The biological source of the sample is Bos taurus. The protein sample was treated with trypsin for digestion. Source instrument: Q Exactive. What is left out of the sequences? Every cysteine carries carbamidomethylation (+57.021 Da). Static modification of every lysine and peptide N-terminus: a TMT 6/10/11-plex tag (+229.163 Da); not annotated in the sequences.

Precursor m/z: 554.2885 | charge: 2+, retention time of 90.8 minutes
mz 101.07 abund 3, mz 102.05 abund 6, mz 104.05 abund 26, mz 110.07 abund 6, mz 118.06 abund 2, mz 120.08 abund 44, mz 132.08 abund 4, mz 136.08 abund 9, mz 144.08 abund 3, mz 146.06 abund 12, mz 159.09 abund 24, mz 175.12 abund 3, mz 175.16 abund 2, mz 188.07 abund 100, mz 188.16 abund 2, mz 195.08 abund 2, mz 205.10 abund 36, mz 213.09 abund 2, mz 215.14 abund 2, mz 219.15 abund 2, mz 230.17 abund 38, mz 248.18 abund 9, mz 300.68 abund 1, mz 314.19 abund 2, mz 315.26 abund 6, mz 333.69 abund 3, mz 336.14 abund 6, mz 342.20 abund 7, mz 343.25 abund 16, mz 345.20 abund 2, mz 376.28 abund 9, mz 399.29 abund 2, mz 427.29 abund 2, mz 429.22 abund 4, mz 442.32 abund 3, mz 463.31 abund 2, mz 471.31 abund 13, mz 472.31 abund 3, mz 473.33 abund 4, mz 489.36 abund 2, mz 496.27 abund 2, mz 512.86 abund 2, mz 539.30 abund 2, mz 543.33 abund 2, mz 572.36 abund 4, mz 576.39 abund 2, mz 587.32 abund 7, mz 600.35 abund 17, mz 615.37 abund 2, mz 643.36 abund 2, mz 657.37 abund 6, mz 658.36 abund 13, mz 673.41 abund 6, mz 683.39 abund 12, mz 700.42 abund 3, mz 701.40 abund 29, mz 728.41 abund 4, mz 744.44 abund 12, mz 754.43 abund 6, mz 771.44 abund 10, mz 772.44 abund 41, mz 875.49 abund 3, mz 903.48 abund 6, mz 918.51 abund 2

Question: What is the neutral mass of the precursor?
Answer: It is 1106.562 Da, since (m/z − 1.00728) × 2 gives that value.

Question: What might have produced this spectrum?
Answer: LQETAMW (prob. 99%)

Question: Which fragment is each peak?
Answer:
205.10 y(1)
336.14 y(2)
343.25 b(1)
471.31 b(2)
600.35 b(3)
701.40 b(4)
772.44 b(5)
903.48 b(6)
683.39 b(4)-H2O
754.43 b(5)-H2O
315.26 a(1)
572.36 a(3)
673.41 a(4)
744.44 a(5)
875.49 a(6)
101.07 imm. Q
102.05 imm. E
104.05 imm. M
159.09 imm. W
230.17 intact tag

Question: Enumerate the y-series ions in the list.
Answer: y1 and y2.

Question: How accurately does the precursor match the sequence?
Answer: The mass error is -0.8 ppm, as the calculated m/z is 554.2889.